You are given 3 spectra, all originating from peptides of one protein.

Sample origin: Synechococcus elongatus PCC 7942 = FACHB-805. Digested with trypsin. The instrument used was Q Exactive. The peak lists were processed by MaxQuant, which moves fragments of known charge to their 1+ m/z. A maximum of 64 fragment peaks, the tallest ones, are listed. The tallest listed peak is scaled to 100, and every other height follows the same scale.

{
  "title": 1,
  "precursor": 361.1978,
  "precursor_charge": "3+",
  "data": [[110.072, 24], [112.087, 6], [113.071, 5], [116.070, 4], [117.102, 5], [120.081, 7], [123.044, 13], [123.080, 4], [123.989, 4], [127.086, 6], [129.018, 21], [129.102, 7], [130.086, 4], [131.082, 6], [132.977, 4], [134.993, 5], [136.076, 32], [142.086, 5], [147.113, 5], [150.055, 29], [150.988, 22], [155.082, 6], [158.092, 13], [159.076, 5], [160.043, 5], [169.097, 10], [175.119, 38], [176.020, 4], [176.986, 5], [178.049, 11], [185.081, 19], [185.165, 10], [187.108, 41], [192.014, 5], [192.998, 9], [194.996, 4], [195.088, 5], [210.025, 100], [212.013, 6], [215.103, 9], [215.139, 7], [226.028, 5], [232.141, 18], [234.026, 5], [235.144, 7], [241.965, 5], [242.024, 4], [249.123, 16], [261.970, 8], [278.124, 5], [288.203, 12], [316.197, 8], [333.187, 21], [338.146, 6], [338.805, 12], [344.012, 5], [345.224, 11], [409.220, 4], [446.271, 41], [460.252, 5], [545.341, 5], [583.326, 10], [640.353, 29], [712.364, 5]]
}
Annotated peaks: 175.119 is y1 +R, 232.141 is y2 +G, 345.224 is y3 +I, 446.271 is y4 +T, 583.326 is y5 +H, 640.353 is y6 +G, 215.103 is b2 +VD, 158.092 is y1-NH3, 187.108 is a2, 409.220 is internal GHTI, 110.072 is immonium H, 112.087 is immonium R-NH3
What it could be:
#1 VDVQGHTIGR: 0.99

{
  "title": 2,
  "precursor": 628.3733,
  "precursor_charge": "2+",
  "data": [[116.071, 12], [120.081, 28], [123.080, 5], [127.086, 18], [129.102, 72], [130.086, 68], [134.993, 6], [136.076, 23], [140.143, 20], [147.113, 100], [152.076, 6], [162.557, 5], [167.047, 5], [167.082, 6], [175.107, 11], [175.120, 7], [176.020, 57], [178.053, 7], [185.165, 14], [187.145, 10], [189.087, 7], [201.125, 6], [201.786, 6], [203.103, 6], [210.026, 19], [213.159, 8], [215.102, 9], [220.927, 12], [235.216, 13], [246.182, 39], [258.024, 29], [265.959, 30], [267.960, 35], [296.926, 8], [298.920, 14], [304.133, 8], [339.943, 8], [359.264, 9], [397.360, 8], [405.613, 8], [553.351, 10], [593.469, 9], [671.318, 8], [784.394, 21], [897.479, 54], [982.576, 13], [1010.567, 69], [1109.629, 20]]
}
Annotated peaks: 147.113 is y1 +K, 246.182 is y2 +V, 359.264 is y3 +L, 215.102 is b2 +VD, 671.318 is b6, 784.394 is b7 +L, 897.479 is b8 +L, 1010.567 is b9 +L, 1109.629 is b10 +V, 129.102 is y1-H2O, 130.086 is y1-NH3, 185.165 is internal LV-CO, 213.159 is internal LV
What it could be:
#1 VDADRNLLLVK: 0.98

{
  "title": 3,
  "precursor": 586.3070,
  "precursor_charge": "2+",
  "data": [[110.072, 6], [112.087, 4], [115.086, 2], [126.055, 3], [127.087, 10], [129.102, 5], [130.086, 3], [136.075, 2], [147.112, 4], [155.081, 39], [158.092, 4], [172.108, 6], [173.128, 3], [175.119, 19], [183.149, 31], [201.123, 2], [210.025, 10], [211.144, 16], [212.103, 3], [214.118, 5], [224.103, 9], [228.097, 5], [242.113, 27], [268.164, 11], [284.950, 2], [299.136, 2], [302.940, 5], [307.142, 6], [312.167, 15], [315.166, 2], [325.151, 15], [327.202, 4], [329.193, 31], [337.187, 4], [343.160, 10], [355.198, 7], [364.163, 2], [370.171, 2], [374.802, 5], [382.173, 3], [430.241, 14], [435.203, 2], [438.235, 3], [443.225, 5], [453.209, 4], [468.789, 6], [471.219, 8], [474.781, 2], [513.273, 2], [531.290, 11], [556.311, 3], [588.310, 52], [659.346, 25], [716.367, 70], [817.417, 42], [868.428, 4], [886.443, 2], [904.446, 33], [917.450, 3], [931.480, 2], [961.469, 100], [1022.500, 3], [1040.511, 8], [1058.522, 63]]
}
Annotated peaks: 175.119 is y1 +R, 329.193 is y3 +PG, 430.241 is y4 +T, 531.290 is y5 +T, 588.310 is y6 +G, 659.346 is y7 +A, 716.367 is y8 +G, 817.417 is y9 +T, 904.446 is y10 +S, 961.469 is y11 +G, 1058.522 is y12 +P, 211.144 is b2 +LP, 268.164 is b3 +G, 355.198 is b4 +S, 158.092 is y1-NH3, 312.167 is y3-NH3, 886.443 is y10-H2O, 1040.511 is y12-H2O, 337.187 is b4-H2O, 438.235 is b5-H2O, 183.149 is a2, 327.202 is a4, 127.087 is internal PG-CO, 155.081 is internal PG, 224.103 is internal PGS-H2O, 242.113 is internal PGS, 343.160 is internal PGST, 471.219 is internal PGSTGA, 112.087 is immonium R-NH3
What it could be:
#1 LPGSTGAGTTPGR: 0.99

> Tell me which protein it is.
Large ribosomal subunit protein uL3 (rplC, Q31L07).

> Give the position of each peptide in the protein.
VDVQGHTIGR (108-117), LPGSTGAGTTPGR (142-154), VDADRNLLLVK (180-190).

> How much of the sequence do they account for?
covered=34; length=213 residues; coverage=16%